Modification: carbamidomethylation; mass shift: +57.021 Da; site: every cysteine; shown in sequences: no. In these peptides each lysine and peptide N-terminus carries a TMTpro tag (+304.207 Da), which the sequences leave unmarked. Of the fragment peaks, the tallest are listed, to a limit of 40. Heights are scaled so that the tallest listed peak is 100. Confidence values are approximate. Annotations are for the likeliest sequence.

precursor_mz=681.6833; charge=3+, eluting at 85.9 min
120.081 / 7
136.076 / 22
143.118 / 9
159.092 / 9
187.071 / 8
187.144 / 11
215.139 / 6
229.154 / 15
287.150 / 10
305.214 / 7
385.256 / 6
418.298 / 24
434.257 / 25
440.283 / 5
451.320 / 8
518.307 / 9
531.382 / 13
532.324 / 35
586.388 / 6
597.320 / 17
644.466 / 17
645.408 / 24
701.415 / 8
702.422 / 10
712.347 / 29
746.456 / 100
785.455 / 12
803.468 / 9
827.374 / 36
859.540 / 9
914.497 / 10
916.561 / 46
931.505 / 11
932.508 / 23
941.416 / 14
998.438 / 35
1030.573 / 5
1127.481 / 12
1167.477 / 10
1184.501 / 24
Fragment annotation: 229.154 -> y2, 385.256 -> y3, 532.324 -> y4, 645.408 -> y5, 746.456 -> y6, 859.540 -> y7, 916.561 -> y8, 434.257 -> b1, 597.320 -> b2, 712.347 -> b3, 827.374 -> b4, 941.416 -> b5, 998.438 -> b6, 1127.481 -> b7, 1184.501 -> b8, 1167.477 -> b8-NH3, 187.071 -> internal-GE, 187.144 -> internal-IT-CO, 215.139 -> internal-IT, 518.307 -> internal-TIFR, 120.081 -> Imm-F, 136.076 -> Imm-Y, 305.214 -> whole tag
Top hit: EYDDNGEGITIFRPL
Certainty: 99%
Theoretical neutral mass: 2042.0281 Da | Backbone bonds with an ion: 13 of 14 | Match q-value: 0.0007 | Organism: Rattus norvegicus | Measured neutral mass: 2042.028 Da | Termini: one end was not made by the enzyme | Order not shown by the fragments: P14-L15

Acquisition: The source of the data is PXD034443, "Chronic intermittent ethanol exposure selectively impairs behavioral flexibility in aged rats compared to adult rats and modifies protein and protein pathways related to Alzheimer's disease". Species sampled: Rattus norvegicus. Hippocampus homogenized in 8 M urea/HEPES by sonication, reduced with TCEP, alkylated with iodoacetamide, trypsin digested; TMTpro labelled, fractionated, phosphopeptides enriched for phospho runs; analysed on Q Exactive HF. Sample details: material: hippocampus; time: young adult (8 weeks old at start); tmt mix: ethanol gavage and water gavage rats; fraction: 18. Digestion was done with trypsin. Analysis was carried out on Q Exactive HF.